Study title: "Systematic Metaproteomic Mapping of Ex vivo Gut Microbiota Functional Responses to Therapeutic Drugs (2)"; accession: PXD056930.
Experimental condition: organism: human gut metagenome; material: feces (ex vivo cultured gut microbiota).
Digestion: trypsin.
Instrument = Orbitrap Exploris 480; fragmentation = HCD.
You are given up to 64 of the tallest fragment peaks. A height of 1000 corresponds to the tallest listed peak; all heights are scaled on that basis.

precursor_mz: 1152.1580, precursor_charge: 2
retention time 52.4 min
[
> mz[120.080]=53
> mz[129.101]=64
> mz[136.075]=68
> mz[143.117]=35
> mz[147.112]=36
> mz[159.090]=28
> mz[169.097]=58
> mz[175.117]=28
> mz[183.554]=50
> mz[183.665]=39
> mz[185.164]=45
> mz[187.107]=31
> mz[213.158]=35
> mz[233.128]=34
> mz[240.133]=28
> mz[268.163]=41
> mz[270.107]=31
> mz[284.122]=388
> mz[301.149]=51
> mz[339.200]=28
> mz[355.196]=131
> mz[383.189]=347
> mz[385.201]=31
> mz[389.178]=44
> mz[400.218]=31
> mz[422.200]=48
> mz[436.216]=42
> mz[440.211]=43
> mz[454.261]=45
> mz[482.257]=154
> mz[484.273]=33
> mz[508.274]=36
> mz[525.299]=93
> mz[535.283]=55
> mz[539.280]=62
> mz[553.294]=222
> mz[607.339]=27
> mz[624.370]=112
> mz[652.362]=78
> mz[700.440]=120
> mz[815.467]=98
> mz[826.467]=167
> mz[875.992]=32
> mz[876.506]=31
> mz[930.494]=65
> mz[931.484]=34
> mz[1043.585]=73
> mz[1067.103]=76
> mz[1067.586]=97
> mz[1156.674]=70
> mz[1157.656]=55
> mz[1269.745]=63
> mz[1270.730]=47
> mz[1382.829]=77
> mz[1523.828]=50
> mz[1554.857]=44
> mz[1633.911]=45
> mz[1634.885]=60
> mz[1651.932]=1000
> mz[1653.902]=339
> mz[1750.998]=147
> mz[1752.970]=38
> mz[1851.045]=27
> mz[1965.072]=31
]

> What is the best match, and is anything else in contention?
GLPADVVPGDILLLDDGRVQLK (0.99)

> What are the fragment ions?
129.10  y1-H2O
143.12  a2
147.11  y1
169.10  internal-PA
268.16  b3
270.11  internal-PGD
284.12  internal-PAD
339.20  b4
383.19  internal-PADV
436.22  b5-H2O
482.26  internal-PADVV
525.30  a6
535.28  b6-H2O
553.29  b6
624.37  a7
652.36  b7
700.44  y6
815.47  y7
826.47  y15^2+
875.99  y16^2+
930.49  y8
1043.59  y9
1067.10  y20^2+
1156.67  y10
1269.75  y11
1382.83  y12
1554.86  y14
1633.91  y15-H2O
1634.89  y15-NH3
1651.93  y15
1751.00  y16
1965.07  y18